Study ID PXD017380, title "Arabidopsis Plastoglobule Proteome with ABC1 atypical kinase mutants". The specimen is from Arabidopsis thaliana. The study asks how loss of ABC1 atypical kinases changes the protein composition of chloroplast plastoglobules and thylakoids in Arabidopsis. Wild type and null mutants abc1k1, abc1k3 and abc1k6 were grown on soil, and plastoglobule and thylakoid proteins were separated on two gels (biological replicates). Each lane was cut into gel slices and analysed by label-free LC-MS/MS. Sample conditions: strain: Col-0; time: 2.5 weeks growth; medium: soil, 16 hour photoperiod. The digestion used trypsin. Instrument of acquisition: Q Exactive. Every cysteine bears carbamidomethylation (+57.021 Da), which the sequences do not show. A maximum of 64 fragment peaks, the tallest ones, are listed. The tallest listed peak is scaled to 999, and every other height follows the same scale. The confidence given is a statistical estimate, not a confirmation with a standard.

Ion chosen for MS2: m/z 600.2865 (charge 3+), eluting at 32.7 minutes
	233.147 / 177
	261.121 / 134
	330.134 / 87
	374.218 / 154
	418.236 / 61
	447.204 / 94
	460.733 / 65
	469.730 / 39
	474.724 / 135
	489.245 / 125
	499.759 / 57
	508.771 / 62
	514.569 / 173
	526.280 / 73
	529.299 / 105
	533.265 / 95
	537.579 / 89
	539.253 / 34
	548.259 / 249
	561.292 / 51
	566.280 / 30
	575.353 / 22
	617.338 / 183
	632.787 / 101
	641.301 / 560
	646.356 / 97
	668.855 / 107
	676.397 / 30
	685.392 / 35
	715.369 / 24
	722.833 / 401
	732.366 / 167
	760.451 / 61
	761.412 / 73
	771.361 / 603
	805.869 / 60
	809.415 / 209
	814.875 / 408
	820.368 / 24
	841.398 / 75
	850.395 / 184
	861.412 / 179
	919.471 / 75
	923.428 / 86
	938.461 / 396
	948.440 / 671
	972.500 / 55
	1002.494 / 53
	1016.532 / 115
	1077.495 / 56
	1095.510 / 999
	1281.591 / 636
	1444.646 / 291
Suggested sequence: VASPYWFSEDKDQAR - near certain
Mods: none; Formula: C81H115N21O26; Precursor error: +3.0 ppm; Share of listed intensity explained: 70%; Bonds covered: 12 of 14; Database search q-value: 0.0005; Neutral mass: 1797.838 Da; Order not fixed by the main ion series: Q13-R15
Assignments:
	233.147 / 177 = ?
	261.121 / 134 = ?
	330.134 / 87 = ?
	374.218 / 154 = y3
	418.236 / 61 = ?
	447.204 / 94 = int PYW
	460.733 / 65 = ?
	469.730 / 39 = ?
	474.724 / 135 = y8++
	489.245 / 125 = y4
	499.759 / 57 = ?
	508.771 / 62 = ?
	514.569 / 173 = ?
	526.280 / 73 = ?
	529.299 / 105 = ?
	533.265 / 95 = ?
	537.579 / 89 = ?
	539.253 / 34 = y9-H2O++
	548.259 / 249 = y9++
	561.292 / 51 = ?
	566.280 / 30 = ?
	575.353 / 22 = ?
	617.338 / 183 = y5
	632.787 / 101 = y10-NH3++
	641.301 / 560 = y10++
	646.356 / 97 = ?
	668.855 / 107 = ?
	676.397 / 30 = ?
	685.392 / 35 = ?
	715.369 / 24 = ?
	722.833 / 401 = y11++
	732.366 / 167 = y6
	760.451 / 61 = ?
	761.412 / 73 = ?
	771.361 / 603 = y12++
	805.869 / 60 = y13-H2O++
	809.415 / 209 = ?
	814.875 / 408 = y13++
	820.368 / 24 = ?
	841.398 / 75 = y14-H2O++
	850.395 / 184 = y14++
	861.412 / 179 = y7
	919.471 / 75 = ?
	923.428 / 86 = ?
	938.461 / 396 = ?
	948.440 / 671 = y8
	972.500 / 55 = ?
	1002.494 / 53 = ?
	1016.532 / 115 = ?
	1077.495 / 56 = y9-H2O
	1095.510 / 999 = y9
	1281.591 / 636 = y10
	1444.646 / 291 = y11